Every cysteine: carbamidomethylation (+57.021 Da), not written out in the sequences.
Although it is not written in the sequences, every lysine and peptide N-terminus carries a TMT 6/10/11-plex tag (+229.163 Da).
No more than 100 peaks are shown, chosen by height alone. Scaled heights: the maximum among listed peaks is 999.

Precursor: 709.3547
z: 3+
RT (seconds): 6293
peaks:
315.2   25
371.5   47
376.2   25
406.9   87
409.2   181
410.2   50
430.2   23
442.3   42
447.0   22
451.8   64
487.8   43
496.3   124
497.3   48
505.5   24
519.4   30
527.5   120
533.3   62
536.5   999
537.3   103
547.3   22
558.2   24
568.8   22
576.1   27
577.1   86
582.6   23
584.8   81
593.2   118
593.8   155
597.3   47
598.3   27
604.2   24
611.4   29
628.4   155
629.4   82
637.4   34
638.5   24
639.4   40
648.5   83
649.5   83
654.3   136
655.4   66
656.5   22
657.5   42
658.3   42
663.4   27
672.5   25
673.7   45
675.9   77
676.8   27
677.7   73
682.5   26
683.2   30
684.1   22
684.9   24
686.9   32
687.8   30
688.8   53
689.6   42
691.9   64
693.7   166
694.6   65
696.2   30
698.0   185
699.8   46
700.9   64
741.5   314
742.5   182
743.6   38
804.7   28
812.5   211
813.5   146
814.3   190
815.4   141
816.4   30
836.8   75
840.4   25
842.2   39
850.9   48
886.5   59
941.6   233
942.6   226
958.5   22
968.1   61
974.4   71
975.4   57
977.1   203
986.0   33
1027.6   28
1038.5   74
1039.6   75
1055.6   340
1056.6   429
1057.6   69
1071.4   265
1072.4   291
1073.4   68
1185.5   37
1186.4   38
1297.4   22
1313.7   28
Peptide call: VLWLAENPCCGTSPHR
Reliability: 99%
Runners-up: n/a
Modified residues: only the fixed ones; Chemical formula: C89[13C]4H145N26[15N]O26S2; Monoisotopic mass: 2125.0400 Da; Precursor mass error: +1.1 ppm; Share of listed intensity explained: 48%; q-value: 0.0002; Source protein: Cilia- and flagella-associated protein 410 (CFAP410, O43822); Residues: 91-106; Precursor neutral mass: 2125.042 Da; Stretches of unproven order: V1-L2, P14-R16
Interpreted peaks: 406.9 b(5) 2+, 409.2 y(3), 410.2 y(3) isotope, 442.3 b(2), 487.8 y(8) 2+, 496.3 y(4), 497.3 y(4) isotope, 536.5 y(9) 2+, 577.1 b(8) 2+, 593.2 y(10) 2+, 597.3 y(5), 628.4 b(3), 629.4 b(3) isotope, 654.3 y(6), 655.4 y(6) isotope, 693.7 y(12) 2+, 741.5 b(4), 742.5 b(4) isotope, 812.5 b(5), 814.3 y(7), 941.6 b(6), 974.4 y(8), 1055.6 b(7), 1071.4 y(9), 1185.5 y(10)

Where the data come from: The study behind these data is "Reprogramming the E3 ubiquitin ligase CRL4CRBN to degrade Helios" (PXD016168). Organism(s): Homo sapiens. enzyme=trypsin. Measured on Orbitrap Fusion Lumos (CID). Fragment tolerance: 0.5 m/z.